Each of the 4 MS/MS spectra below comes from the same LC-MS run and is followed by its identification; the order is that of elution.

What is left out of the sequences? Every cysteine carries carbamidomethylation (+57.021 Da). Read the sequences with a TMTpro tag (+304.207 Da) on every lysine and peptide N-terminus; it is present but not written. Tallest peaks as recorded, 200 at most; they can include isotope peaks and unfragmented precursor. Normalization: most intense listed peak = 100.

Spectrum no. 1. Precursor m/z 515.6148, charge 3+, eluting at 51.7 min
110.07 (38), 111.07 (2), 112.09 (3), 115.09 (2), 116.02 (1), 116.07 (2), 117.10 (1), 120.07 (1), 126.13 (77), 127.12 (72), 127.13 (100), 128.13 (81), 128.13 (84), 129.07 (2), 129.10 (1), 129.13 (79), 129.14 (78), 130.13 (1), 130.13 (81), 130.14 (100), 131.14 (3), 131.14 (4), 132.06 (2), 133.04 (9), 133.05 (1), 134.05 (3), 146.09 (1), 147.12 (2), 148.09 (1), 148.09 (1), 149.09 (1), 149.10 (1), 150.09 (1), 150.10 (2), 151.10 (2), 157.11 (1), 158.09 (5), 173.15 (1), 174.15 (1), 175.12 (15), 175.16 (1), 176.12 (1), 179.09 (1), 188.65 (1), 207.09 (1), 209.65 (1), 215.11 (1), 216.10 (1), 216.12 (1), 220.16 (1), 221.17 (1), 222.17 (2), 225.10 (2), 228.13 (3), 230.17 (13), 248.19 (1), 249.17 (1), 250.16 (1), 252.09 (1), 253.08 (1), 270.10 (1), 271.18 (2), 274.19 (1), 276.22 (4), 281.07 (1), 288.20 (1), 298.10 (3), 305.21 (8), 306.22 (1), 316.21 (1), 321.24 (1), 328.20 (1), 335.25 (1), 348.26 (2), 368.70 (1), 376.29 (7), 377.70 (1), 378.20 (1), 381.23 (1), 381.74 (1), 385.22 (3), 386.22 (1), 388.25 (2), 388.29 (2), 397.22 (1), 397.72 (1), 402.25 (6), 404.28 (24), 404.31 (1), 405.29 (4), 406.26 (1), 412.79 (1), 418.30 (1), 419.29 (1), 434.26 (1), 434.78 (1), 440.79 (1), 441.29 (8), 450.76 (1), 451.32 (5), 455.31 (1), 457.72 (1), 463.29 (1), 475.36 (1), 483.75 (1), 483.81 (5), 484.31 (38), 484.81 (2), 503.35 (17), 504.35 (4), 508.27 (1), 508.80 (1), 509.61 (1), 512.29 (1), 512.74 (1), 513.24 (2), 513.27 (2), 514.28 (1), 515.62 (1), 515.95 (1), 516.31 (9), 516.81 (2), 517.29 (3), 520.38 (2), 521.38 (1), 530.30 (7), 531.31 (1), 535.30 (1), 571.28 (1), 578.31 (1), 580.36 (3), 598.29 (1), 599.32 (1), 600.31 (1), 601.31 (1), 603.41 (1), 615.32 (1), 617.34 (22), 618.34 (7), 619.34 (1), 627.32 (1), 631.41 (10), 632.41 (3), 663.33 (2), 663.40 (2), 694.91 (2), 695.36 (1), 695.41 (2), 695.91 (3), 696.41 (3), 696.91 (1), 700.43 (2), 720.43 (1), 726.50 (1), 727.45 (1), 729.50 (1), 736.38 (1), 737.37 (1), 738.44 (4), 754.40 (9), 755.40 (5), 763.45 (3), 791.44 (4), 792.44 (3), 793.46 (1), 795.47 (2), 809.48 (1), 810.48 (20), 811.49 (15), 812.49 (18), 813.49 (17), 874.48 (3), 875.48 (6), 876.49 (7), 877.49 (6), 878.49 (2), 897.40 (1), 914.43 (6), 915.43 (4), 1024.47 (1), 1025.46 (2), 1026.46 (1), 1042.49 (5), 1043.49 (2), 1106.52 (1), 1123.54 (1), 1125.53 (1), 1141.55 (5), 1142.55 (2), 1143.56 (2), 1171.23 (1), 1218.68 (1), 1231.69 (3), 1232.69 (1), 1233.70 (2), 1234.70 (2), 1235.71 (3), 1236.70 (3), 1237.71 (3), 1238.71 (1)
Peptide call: VVQCHSQGGLR
Probability: 99%
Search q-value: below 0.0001
Ion assignments: Imm-H at 110.07, Imm-H iso1 at 111.07, Imm-R-NH3 at 112.09, reporter ion at 126.13, reporter ion at 127.12, reporter ion at 127.13, reporter ion at 128.13, reporter ion at 128.13, reporter ion at 129.13, reporter ion at 129.14, reporter ion at 130.13, reporter ion at 130.13, reporter ion at 130.14, reporter ion at 131.14, reporter ion at 131.14, Imm-C(cam) at 133.04, y1-H2O at 157.11, y1-NH3 at 158.09, y1 at 175.12, y1 iso1 at 176.12, HS-H2O internal at 207.09, SQ internal at 216.10, HS internal at 225.10, VQ internal at 228.13, CH-CO internal at 270.10, y2-NH3 at 271.18, y2 at 288.20, CH internal at 298.10, tag ion at 305.21, tag ion iso1 at 306.22, y3-NH3 at 328.20, y7-H2O^2 at 368.70, a1 at 376.29, y7^2 at 377.70, y7^2 iso1 at 378.20, y4-NH3 at 385.22, y4-NH3 iso1 at 386.22, y4 at 402.25, b1 at 404.28, b1 iso1 at 405.29, y8^2 at 457.72, a2 at 475.36, b2 at 503.35, b2 iso1 at 504.35, b6^2 at 508.27, precursor-H2O^3 at 509.61, y9-H2O^2 at 512.74, y9-NH3^2 at 513.24, y5-NH3 at 513.27, y5-NH3 iso1 at 514.28, precursor^3 at 515.62, precursor^3 iso1 at 515.95, y5 at 530.30, y5 iso1 at 531.31, y10^2 at 571.28, y6-H2O at 599.32, y6-NH3 at 600.31, y6-NH3 iso1 at 601.31, a3 at 603.41, y6 at 617.34, y6 iso1 at 618.34, y6 iso2 at 619.34, b3 at 631.41, b3 iso1 at 632.41, y7-H2O at 736.38, y7-NH3 at 737.37, y7 at 754.40, y7 iso1 at 755.40, a4 at 763.45, b4 at 791.44, b4 iso1 at 792.44, y8-NH3 at 897.40, y8 at 914.43, y8 iso1 at 915.43, y9-H2O at 1024.47, y9-NH3 at 1025.46, y9-NH3 iso1 at 1026.46, y9 at 1042.49, y9 iso1 at 1043.49, y10-H2O at 1123.54, y10 at 1141.55, y10 iso1 at 1142.55, y10 iso2 at 1143.56

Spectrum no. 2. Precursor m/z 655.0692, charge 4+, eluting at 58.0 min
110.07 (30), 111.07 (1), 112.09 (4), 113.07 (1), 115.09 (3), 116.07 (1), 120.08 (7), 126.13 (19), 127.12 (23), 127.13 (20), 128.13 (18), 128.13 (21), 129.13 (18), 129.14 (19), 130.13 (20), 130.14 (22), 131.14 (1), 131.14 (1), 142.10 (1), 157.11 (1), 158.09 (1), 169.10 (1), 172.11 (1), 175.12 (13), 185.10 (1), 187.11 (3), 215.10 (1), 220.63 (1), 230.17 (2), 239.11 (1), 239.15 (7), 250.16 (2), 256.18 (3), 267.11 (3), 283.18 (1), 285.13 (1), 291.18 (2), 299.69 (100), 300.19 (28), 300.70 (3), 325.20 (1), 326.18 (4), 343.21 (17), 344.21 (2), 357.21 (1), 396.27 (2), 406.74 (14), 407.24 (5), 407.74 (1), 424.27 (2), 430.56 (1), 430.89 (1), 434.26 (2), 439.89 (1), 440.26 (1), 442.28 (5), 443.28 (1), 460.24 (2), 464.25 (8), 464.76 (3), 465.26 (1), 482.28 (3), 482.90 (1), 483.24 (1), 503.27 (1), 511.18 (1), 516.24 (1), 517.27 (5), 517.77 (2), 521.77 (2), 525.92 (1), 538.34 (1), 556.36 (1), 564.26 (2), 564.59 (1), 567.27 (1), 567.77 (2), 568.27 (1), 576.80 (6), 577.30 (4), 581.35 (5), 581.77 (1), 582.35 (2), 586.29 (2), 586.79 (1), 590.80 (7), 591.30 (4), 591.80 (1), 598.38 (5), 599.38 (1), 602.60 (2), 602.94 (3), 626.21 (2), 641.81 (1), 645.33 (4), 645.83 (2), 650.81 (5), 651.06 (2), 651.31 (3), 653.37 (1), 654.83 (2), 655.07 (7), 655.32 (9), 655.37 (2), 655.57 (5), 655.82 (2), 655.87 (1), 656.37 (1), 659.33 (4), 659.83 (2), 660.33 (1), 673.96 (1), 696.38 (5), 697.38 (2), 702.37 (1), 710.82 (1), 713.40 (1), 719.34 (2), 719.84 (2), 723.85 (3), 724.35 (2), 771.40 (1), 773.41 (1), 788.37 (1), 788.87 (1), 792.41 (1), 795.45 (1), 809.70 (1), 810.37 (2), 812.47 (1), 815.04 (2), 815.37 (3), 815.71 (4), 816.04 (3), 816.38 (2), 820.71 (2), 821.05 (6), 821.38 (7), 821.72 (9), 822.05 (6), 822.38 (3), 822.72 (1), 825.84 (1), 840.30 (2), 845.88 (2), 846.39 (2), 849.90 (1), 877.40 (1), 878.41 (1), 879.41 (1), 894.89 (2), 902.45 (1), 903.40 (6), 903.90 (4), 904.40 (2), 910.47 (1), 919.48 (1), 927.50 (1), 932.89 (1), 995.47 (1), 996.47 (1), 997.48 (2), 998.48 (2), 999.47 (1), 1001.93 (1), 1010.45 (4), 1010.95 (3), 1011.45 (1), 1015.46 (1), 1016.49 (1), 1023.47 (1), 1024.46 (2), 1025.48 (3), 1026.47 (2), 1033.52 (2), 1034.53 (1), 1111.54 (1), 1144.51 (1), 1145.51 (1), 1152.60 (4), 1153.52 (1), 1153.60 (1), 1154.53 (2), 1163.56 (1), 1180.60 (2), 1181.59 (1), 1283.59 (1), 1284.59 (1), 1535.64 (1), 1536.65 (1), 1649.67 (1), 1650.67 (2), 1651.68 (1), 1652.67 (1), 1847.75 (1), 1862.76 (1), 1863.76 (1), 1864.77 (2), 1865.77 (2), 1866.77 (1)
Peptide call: EREAENFHEEDDVDVRPAR
Probability: 99%
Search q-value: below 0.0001
Ion assignments: Imm-H at 110.07, Imm-H iso1 at 111.07, Imm-R-NH3 at 112.09, Imm-F at 120.08, reporter ion at 126.13, reporter ion at 127.12, reporter ion at 127.13, reporter ion at 128.13, reporter ion at 128.13, reporter ion at 129.13, reporter ion at 129.14, reporter ion at 130.13, reporter ion at 130.14, reporter ion at 131.14, reporter ion at 131.14, y1-H2O at 157.11, y1-NH3 at 158.09, PA internal at 169.10, y3^2 at 172.11, y1 at 175.12, DV-CO internal at 187.11, DV internal at 215.10, HE-CO internal at 239.11, y4^2 at 250.16, VR internal at 256.18, HE internal at 267.11, FH internal at 285.13, y5-NH3^2 at 291.18, y5^2 at 299.69, y5^2 iso1 at 300.19, y5^2 iso2 at 300.70, y3-H2O at 325.20, y3-NH3 at 326.18, y3 at 343.21, y3 iso1 at 344.21, y6^2 at 357.21, y7^2 at 406.74, y7^2 iso1 at 407.24, y7^2 iso2 at 407.74, VRPA internal at 424.27, b1 at 434.26, b8^3 at 439.89, b5^2 at 460.24, y8^2 at 464.25, y8^2 iso1 at 464.76, y8^2 iso2 at 465.26, y4-NH3 at 482.28, b9^3 at 482.90, b9^3 iso1 at 483.24, HEED internal at 511.18, b6^2 at 517.27, b6^2 iso1 at 517.77, y9^2 at 521.77, b10^3 at 525.92, b11^3 at 564.26, b11^3 iso1 at 564.59, y5-NH3 at 581.35, y5-NH3 iso1 at 582.35, y10^2 at 586.29, y10^2 iso1 at 586.79, b7^2 at 590.80, b7^2 iso1 at 591.30, b7^2 iso2 at 591.80, y5 at 598.38, y5 iso1 at 599.38, b12^3 at 602.60, b12^3 iso1 at 602.94, y11-H2O^2 at 641.81, y11^2 at 650.81, y11^2 iso1 at 651.31, precursor^4 at 655.07, precursor^4 iso1 at 655.32, precursor^4 iso2 at 655.57, precursor^4 iso3 at 655.82, b8^2 at 659.33, b8^2 iso1 at 659.83, b8^2 iso2 at 660.33, b14^3 at 673.96, y6-NH3 at 696.38, y6-NH3 iso1 at 697.38, b3-NH3 at 702.37, y6 at 713.40, y12^2 at 719.34, y12^2 iso1 at 719.84, b9^2 at 723.85, b9^2 iso1 at 724.35, b4-NH3 at 773.41, b10^2 at 788.37, b10^2 iso1 at 788.87, y7-NH3 at 795.45, y7 at 812.47, b11^2 at 845.88, b11^2 iso1 at 846.39, y14^2 at 849.90, b12-NH3^2 at 894.89, b5-NH3 at 902.45, b12^2 at 903.40, b12^2 iso1 at 903.90, b12^2 iso2 at 904.40, y8-NH3 at 910.47, b5 at 919.48, y8 at 927.50, b14-NH3^2 at 1001.93, b14^2 at 1010.45, b14^2 iso1 at 1010.95, b14^2 iso2 at 1011.45, b6-NH3 at 1016.49, b6 at 1033.52, b6 iso1 at 1034.53, a7 at 1152.60, a7 iso1 at 1153.60, b7-NH3 at 1163.56, b7 at 1180.60, b7 iso1 at 1181.59, y11-NH3 at 1283.59, y11-NH3 iso1 at 1284.59

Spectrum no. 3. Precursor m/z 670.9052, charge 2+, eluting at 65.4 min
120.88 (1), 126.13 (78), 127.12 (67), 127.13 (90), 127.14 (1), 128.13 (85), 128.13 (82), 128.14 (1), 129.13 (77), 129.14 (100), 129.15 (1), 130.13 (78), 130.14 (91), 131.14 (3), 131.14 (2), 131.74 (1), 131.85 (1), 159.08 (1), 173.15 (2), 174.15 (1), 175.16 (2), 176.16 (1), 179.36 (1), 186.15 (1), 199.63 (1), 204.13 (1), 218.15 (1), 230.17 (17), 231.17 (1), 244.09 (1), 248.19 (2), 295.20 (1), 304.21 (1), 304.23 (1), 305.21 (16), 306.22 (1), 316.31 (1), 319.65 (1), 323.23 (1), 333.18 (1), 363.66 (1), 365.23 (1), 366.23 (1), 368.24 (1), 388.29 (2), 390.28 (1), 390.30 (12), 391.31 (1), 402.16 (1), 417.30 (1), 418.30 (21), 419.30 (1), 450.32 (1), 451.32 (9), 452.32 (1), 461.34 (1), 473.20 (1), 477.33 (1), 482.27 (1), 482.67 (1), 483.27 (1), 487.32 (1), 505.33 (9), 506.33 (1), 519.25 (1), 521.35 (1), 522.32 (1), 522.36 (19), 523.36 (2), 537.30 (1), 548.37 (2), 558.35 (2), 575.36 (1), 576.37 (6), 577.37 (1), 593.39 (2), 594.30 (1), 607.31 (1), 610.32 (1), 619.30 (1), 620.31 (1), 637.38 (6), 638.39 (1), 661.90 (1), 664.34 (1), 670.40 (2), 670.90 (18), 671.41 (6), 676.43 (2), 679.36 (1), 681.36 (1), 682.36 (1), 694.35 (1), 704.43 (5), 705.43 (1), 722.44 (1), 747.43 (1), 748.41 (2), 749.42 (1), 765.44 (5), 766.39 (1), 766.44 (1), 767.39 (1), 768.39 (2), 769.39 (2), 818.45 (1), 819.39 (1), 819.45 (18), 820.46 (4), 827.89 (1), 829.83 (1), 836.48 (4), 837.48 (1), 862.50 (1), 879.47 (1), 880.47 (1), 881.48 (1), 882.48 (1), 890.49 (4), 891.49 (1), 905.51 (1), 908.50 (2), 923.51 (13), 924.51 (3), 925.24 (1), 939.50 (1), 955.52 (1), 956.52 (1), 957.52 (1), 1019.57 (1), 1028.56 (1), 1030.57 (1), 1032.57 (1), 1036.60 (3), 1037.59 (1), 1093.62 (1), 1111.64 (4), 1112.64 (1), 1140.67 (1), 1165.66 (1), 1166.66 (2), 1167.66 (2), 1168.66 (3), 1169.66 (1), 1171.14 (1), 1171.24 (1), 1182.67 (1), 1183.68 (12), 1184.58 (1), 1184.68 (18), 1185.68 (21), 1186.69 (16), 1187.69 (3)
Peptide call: ISAQDAK
Probability: 99%
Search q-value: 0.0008
Ion assignments: reporter ion at 126.13, reporter ion at 127.12, reporter ion at 127.13, reporter ion at 127.14, reporter ion at 128.13, reporter ion at 128.13, reporter ion at 128.14, reporter ion at 129.13, reporter ion at 129.14, reporter ion at 129.15, reporter ion at 130.13, reporter ion at 130.14, reporter ion at 131.14, reporter ion at 131.14, SA internal at 159.08, QD internal at 244.09, tag ion at 305.21, tag ion iso1 at 306.22, a1 at 390.30, a1 iso1 at 391.31, SAQD internal at 402.16, b1 at 418.30, b1 iso1 at 419.30, y1 at 451.32, y1 iso1 at 452.32, a2 at 477.33, b2-H2O at 487.32, b2 at 505.33, b2 iso1 at 506.33, y2 at 522.36, y2 iso1 at 523.36, a3 at 548.37, b3-H2O at 558.35, b3 at 576.37, b3 iso1 at 577.37, y3 at 637.38, y3 iso1 at 638.39, precursor-H2O^2 at 661.90, precursor^2 at 670.90, precursor^2 iso1 at 671.41, a4 at 676.43, b4 at 704.43, b4 iso1 at 705.43, y4-H2O at 747.43, y4-NH3 at 748.41, y4-NH3 iso1 at 749.42, y4 at 765.44, y4 iso1 at 766.44, b5 at 819.45, b5 iso1 at 820.46, y5 at 836.48, y5 iso1 at 837.48, a6 at 862.50, b6 at 890.49, b6 iso1 at 891.49, y6-H2O at 905.51, y6 at 923.51, y6 iso1 at 924.51

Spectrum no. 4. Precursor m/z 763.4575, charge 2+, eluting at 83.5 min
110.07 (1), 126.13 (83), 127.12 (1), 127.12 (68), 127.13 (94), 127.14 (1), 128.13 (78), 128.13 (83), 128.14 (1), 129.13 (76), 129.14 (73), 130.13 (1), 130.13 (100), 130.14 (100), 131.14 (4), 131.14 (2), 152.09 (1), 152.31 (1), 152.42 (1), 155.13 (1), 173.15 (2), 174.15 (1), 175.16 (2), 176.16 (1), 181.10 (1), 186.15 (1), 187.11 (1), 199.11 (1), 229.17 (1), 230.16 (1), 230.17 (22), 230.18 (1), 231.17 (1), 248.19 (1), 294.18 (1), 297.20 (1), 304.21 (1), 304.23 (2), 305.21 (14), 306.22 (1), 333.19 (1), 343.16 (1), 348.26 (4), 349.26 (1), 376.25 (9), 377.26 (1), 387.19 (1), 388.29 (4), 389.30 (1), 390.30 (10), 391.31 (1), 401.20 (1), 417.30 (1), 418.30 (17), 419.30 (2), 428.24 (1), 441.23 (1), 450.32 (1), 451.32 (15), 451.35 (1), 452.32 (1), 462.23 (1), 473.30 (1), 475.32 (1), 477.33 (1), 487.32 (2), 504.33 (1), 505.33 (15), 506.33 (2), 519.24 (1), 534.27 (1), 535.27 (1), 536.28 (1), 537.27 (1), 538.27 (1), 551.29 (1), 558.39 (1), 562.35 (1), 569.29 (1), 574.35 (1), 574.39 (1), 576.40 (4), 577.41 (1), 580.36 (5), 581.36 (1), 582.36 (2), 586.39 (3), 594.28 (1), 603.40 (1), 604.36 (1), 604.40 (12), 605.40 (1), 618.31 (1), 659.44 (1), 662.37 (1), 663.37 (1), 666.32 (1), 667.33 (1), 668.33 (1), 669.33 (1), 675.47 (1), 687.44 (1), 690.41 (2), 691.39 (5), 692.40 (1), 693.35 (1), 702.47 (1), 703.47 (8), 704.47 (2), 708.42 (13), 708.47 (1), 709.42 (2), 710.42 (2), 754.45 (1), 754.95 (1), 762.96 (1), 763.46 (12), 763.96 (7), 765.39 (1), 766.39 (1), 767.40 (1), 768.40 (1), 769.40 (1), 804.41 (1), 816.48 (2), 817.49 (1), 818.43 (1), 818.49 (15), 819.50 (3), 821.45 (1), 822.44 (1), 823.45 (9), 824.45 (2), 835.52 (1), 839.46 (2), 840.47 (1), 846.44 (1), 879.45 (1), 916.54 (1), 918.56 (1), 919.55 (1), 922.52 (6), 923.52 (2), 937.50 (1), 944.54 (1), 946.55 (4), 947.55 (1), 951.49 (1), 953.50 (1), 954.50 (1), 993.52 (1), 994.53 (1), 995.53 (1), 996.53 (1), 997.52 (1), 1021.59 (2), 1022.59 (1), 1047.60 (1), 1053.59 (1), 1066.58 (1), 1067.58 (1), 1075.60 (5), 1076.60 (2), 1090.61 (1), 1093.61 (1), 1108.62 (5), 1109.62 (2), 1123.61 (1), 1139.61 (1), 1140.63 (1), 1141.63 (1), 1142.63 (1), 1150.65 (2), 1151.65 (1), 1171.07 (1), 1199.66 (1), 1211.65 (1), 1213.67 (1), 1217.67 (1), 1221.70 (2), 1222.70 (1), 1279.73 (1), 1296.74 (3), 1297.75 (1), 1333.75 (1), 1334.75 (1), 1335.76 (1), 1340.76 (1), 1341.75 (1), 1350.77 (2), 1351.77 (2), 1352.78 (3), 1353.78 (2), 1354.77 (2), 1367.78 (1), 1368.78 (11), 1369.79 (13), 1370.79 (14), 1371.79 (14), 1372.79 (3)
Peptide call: LSVVDQEK
Probability: 99%
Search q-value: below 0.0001
Ion assignments: reporter ion at 126.13, reporter ion at 127.12, reporter ion at 127.12, reporter ion at 127.13, reporter ion at 127.14, reporter ion at 128.13, reporter ion at 128.13, reporter ion at 128.14, reporter ion at 129.13, reporter ion at 129.14, reporter ion at 130.13, reporter ion at 130.13, reporter ion at 130.14, reporter ion at 131.14, reporter ion at 131.14, SV internal at 187.11, tag ion at 305.21, tag ion iso1 at 306.22, VDQ internal at 343.16, a1 at 390.30, a1 iso1 at 391.31, SVVD internal at 401.20, b1 at 418.30, b1 iso1 at 419.30, y1 at 451.32, y1 iso1 at 452.32, a2 at 477.33, b2-H2O at 487.32, b2 at 505.33, b2 iso1 at 506.33, y2-H2O at 562.35, a3 at 576.40, a3 iso1 at 577.41, y2 at 580.36, y2 iso1 at 581.36, b3-H2O at 586.39, b3 at 604.40, b3 iso1 at 605.40, a4 at 675.47, y3-H2O at 690.41, y3-NH3 at 691.39, y3-NH3 iso1 at 692.40, b4 at 703.47, b4 iso1 at 704.47, y3 at 708.42, y3 iso1 at 709.42, precursor-H2O^2 at 754.45, precursor-H2O^2 iso1 at 754.95, precursor^2 at 763.46, precursor^2 iso1 at 763.96, b5 at 818.49, b5 iso1 at 819.50, y4 at 823.45, y4 iso1 at 824.45, a6 at 918.56, a6 iso1 at 919.55, y5 at 922.52, y5 iso1 at 923.52, b6 at 946.55, b6 iso1 at 947.55, y6 at 1021.59, y6 iso1 at 1022.59, a7 at 1047.60, b7 at 1075.60, b7 iso1 at 1076.60, y7-H2O at 1090.61, y7 at 1108.62, y7 iso1 at 1109.62

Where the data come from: Source organism: Homo sapiens. The proteins underwent trypsin digestion. How were the spectra acquired? On Orbitrap Exploris 480, using HCD.